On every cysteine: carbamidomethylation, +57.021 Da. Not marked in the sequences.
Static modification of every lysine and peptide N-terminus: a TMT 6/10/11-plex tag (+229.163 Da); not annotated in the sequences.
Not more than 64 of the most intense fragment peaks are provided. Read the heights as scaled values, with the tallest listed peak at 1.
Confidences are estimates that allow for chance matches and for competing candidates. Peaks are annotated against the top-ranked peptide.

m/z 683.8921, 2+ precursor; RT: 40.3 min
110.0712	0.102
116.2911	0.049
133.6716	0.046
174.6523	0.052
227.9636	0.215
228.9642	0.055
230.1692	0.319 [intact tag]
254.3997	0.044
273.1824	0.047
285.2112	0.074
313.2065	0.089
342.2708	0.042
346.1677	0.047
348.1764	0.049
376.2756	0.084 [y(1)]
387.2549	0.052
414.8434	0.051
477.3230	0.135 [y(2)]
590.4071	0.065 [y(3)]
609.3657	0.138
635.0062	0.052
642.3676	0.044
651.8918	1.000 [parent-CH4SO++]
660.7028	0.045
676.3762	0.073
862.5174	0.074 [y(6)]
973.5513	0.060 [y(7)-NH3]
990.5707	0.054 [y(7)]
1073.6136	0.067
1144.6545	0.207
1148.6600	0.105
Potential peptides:
1. M[Oxidation]QGSQLTK	0.90
Calculated mass: 1365.7692 Da; Mass error: +0.3 ppm; Explained intensity: 51%; Bond coverage: 5 of 7; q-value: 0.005; Residues the ladder does not order: G3-Q5

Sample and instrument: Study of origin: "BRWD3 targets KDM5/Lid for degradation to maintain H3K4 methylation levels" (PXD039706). Biological source: Drosophila melanogaster. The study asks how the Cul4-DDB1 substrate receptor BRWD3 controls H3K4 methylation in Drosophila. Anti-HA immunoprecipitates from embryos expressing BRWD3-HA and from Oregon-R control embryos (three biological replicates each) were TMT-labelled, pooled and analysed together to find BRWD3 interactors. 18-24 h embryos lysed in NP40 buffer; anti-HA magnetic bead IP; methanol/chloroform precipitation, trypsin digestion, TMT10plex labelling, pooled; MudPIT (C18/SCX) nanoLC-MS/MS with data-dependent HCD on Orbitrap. Recorded for this sample: material: embryos; time: 18-24 h after egg laying; extract: anti-HA immunoprecipitation; mixed conditions: BRWD3-HA IP and Oregon-R control IP, 3 replicates each. The enzyme used for digestion was trypsin. For these measurements the instrument was Orbitrap Fusion and fragmentation was done by HCD.